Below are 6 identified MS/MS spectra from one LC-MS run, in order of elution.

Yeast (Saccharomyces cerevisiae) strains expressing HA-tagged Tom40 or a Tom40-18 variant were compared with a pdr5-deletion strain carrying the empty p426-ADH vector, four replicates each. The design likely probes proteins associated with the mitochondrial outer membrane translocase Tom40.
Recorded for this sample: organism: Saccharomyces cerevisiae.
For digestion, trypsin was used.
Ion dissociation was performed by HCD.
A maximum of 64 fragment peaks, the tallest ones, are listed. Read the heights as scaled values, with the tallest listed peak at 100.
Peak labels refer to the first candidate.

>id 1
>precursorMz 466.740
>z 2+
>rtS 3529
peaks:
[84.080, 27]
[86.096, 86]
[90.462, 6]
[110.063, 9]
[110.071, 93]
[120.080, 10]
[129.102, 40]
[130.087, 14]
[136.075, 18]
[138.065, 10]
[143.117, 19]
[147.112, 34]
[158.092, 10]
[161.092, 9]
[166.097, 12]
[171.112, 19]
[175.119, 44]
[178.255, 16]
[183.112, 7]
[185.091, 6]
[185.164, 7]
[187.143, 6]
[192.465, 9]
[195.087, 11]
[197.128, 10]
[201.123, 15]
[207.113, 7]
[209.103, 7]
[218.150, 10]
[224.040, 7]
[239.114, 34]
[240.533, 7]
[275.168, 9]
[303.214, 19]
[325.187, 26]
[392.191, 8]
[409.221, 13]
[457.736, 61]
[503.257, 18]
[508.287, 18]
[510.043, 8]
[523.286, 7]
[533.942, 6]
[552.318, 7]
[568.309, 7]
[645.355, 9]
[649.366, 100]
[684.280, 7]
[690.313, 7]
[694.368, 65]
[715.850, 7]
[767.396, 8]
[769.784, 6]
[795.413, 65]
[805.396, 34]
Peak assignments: {"175.119": "y1 +R", "409.221": "y3 +YA", "508.287": "y4 +V", "694.368": "y5 +W", "795.413": "y6 +T", "239.114": "b2 +HT", "158.092": "y1-NH3", "392.191": "y3-NH3", "457.736": "parent-H2O 2+", "110.071": "H immonium", "136.075": "Y immonium"}
Sequences that fit:
1. HTWVYAR 99%
Matched intensity: 38%

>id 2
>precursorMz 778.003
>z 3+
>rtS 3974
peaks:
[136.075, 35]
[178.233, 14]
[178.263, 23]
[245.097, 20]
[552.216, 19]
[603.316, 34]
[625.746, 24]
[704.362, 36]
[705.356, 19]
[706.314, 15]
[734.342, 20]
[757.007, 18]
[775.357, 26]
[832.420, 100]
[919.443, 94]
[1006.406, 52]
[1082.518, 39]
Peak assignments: {"603.316": "y5", "704.362": "y6 +T", "832.420": "y8 +GA", "1082.518": "y10 +YS", "1006.406": "b9", "625.746": "b11 2+ +PM(ox)", "552.216": "b5-NH3", "245.097": "internal PM(ox)", "136.075": "Y immonium"}
Sequences that fit:
1. AGYNYHGNEPM(ox)YSGATGEELR 90%
Matched intensity: 61%

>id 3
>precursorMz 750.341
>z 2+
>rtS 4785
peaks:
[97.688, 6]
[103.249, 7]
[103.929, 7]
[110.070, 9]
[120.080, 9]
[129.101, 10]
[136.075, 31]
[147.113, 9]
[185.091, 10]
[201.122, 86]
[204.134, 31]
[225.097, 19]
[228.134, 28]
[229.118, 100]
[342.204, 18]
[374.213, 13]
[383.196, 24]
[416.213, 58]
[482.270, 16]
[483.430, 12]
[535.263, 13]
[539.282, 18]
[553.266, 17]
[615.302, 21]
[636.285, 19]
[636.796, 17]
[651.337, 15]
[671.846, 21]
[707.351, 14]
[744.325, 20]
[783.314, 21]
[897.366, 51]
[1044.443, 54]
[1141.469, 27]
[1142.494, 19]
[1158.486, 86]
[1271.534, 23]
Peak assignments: {"147.113": "y1 +K", "204.134": "y2 +G", "416.213": "y4 +PD", "553.266": "y5 +H", "783.314": "y7 +DD", "897.366": "y8 +N", "1044.443": "y9 +F", "1158.486": "y10 +N", "636.285": "y11 2+ +L", "229.118": "b2 +DL", "342.204": "b3 +L", "129.101": "y1-H2O", "535.263": "y5-H2O", "1141.469": "y10-NH3", "201.122": "a2", "228.134": "internal LN", "110.070": "H immonium", "120.080": "F immonium"}
Sequences that fit:
1. DLLNFNDDHPDGK 99%
Matched intensity: 68%

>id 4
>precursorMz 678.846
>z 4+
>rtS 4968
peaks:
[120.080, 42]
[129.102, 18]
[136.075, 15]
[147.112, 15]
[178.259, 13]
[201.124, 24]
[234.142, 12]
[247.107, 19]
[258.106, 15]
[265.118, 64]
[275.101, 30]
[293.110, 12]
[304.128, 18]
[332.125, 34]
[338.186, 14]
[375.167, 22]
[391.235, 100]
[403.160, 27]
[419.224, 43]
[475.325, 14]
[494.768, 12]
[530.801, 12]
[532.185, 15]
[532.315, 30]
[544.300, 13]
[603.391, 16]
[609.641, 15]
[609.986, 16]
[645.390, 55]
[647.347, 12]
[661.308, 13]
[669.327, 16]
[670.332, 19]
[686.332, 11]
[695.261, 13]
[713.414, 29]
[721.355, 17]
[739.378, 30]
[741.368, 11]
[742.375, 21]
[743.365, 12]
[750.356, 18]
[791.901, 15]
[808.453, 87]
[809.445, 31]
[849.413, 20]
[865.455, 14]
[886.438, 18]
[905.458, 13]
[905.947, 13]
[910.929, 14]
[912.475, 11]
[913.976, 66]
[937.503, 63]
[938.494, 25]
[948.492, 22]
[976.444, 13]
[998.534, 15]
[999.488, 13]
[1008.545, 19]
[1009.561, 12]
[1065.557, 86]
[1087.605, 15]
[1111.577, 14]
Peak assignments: {"147.112": "y1 +K", "475.325": "y4 +SLK", "603.391": "y5 +Q", "742.375": "y12 2+", "791.901": "y13 2+ +V", "865.455": "y14 2+ +F", "913.976": "y15 2+ +P", "609.641": "y15 3+", "201.124": "b2 +LS", "338.186": "b3 +H", "739.378": "b7", "886.438": "b8 +F", "129.102": "y1-H2O", "905.458": "y15-NH3 2+", "721.355": "b7-H2O", "120.080": "F immonium"}
Sequences that fit:
1. LSHLSSNFPFVHENEEELQSLKK 90%
Matched intensity: 22%
Another precursor seems to contribute: EYGAEYLINASK (2+, m/z 679.33): y4 419.224, y6 645.390, y8 937.503, y9 1008.545, y10 1065.557

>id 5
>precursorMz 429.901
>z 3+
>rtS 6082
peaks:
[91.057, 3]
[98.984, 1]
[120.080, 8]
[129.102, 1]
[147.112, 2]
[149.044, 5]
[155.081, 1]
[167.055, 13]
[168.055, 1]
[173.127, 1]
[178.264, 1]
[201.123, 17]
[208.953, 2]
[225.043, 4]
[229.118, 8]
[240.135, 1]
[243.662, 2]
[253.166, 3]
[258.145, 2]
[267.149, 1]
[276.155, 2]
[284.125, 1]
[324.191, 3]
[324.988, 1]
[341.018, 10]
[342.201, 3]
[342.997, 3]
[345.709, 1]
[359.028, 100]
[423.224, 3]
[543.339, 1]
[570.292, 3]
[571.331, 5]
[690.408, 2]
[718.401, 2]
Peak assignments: {"147.112": "y1 +K", "276.155": "y2 +E", "423.224": "y3 +F", "570.292": "y4 +F", "571.331": "b5", "718.401": "b6 +F", "129.102": "y1-H2O", "258.145": "y2-H2O", "253.166": "b2-NH3", "543.339": "a5", "690.408": "a6", "120.080": "F immonium"}
Sequences that fit:
1. LRPFGFFFEK 90%
Matched intensity: 16%

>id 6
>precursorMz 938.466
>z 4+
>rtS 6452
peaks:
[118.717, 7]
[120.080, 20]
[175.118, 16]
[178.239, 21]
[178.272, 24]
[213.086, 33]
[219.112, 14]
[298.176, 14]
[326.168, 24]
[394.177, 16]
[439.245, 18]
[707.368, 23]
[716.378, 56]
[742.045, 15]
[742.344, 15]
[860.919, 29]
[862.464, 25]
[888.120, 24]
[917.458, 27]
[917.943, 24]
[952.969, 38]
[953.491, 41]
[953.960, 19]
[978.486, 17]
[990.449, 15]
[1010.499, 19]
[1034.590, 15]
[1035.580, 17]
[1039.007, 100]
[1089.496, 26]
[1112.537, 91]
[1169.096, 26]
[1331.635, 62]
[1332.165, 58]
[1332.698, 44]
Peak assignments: {"175.118": "y1 +R", "707.368": "y5", "978.486": "y7 +RD", "716.378": "y11 2+", "860.919": "y14 2+ +SSD", "917.458": "y15 2+ +I", "952.969": "y16 2+ +A", "1010.499": "y17 2+ +D", "1039.007": "y18 2+ +G", "1112.537": "y19 2+ +F", "742.045": "y19 3+", "1169.096": "y20 2+ +L", "888.120": "y23 3+ +PDI", "219.112": "b2 +FA", "990.449": "b9", "1089.496": "b10 +V", "213.086": "internal PD", "326.168": "internal PDI", "394.177": "internal M(ox)VF", "120.080": "F immonium"}
Sequences that fit:
1. FASAGYM(ox)VFVPDILFGDAISSDKPIDRDAWFQR 90%
Matched intensity: 61%